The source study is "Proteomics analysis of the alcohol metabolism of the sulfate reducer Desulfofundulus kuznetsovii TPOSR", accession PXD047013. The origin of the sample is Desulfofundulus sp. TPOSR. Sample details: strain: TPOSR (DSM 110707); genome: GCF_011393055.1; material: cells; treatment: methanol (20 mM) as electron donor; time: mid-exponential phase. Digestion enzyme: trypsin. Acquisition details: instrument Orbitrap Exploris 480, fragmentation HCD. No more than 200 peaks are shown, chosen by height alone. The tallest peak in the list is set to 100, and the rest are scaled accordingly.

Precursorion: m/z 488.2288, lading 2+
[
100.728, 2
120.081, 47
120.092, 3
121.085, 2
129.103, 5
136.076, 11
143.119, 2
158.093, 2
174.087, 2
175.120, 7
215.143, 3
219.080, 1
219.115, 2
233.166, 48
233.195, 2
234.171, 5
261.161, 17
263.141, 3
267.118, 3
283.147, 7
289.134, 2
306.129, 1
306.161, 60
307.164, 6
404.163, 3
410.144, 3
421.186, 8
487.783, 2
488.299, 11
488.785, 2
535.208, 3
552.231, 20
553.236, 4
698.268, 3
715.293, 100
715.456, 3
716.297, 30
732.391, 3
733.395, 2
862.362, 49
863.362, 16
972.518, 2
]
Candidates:
  IFYMDMR | 99%
PTMs: none
Formula: C44H66N10O11S2
Calculated mass: 974.4354 Da
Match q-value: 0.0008
Measured neutral mass: 974.443 Da
Specificity: one end was not made by the enzyme
Order not fixed by the main ion series: none
Assignments: y1 +R at 175.120, y2 +M at 306.161, y3 +D at 421.186, y4 +M at 552.231, y5 +Y at 715.293, y6 +F at 862.362, b2 +IF at 261.161, y1-NH3 at 158.093, y2-NH3 at 289.134, y3-NH3 at 404.163, y4-NH3 at 535.208, y5-NH3 at 698.268, a2 at 233.166, F immonium at 120.081, Y immonium at 136.076, F immonium isotope at 121.085, a2 isotope at 234.171, y2 isotope at 307.164, y4 isotope at 553.236, y5 isotope at 716.297, y6 isotope at 863.362